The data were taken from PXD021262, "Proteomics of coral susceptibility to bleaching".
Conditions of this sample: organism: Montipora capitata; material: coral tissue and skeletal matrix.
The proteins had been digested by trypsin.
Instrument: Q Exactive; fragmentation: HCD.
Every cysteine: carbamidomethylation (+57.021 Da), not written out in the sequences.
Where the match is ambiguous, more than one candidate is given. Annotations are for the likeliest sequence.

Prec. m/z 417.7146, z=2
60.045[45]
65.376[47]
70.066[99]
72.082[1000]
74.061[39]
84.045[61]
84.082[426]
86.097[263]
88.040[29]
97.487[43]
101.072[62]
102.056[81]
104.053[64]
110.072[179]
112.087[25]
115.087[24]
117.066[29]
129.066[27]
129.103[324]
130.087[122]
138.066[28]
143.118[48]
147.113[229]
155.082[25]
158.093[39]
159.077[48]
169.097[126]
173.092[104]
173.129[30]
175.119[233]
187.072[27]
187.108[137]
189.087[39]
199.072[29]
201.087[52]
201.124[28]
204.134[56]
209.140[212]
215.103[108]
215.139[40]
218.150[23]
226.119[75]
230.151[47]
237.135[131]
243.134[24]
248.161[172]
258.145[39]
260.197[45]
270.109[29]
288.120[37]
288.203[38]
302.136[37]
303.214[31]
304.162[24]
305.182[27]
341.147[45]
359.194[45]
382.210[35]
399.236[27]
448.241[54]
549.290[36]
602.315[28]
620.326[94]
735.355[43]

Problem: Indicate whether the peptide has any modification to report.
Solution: No modification to report.

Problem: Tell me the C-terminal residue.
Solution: Lysine, K.

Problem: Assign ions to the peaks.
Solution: y1+ at 147.11, y2+ at 248.16, y4+ at 448.24, y5+ at 549.29, y6+ at 620.33, y7+ at 735.36, b2+ at 215.10, y1-H2O+ at 129.10, y1-NH3+ at 130.09, y2-H2O+ at 230.15, y3-H2O+ at 359.19, y6-H2O+ at 602.32, a2+ at 187.11, a3+ at 258.15, internal-DAT-H2O at 270.11, internal-DAT at 288.12, internal-TAE at 302.14, imm V at 72.08, imm T at 74.06, imm E-H2O at 84.05, imm K-NH3 at 84.08, imm D at 88.04, imm E at 102.06

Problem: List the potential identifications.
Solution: VDATAETK
Est. probability: 99%